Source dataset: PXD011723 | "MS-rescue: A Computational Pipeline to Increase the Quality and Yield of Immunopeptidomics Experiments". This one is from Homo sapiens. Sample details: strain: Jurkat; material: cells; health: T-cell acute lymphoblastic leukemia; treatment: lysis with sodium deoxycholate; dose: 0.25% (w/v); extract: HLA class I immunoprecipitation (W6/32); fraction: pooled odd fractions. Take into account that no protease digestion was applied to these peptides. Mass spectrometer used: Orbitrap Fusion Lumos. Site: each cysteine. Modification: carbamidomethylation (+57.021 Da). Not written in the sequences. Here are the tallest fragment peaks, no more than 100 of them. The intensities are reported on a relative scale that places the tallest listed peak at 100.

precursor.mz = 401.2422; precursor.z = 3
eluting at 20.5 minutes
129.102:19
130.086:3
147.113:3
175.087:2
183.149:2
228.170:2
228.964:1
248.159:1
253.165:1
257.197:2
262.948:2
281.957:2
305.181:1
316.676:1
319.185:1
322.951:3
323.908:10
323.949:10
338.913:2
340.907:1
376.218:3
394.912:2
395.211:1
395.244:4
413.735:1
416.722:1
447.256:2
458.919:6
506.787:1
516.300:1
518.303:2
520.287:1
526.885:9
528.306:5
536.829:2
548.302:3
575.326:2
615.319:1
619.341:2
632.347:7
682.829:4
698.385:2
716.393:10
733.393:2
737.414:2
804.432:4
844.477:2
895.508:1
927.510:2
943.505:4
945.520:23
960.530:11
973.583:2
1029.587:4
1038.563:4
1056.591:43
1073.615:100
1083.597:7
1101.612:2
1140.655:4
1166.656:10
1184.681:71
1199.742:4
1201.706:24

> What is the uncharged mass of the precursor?
1200.705 Da, i.e. (m/z − 1.00728) × 3.

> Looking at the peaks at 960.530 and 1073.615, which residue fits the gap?
Gap: 113.085 | Match: leucine or isoleucine (L/I) | Residue mass: 113.084

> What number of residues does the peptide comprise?
The peptide has 11 residues.

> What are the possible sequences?
KLRATGGNRTK 0.99

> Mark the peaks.
y(1)-H2O	129.102
y(1)-NH3	130.086
y(1)	147.113
y(2)	248.159
y(6)^2+	316.676
y(4)	518.303
b(10)^2+	528.306
y(5)	575.326
y(6)-NH3	615.319
y(6)	632.347
y(7)	733.393
y(8)	804.432
y(9)-NH3	943.505
y(9)	960.530
y(10)-NH3	1056.591
y(10)	1073.615
prec	1201.706
Probable second peptide in the scan: KVKKPATAAGTK [z=3] - b(2) 228.170, y(3) 305.181, y(4) 376.218, y(5) 447.256, y(6) 548.302, y(7) 619.341, y(8) 716.393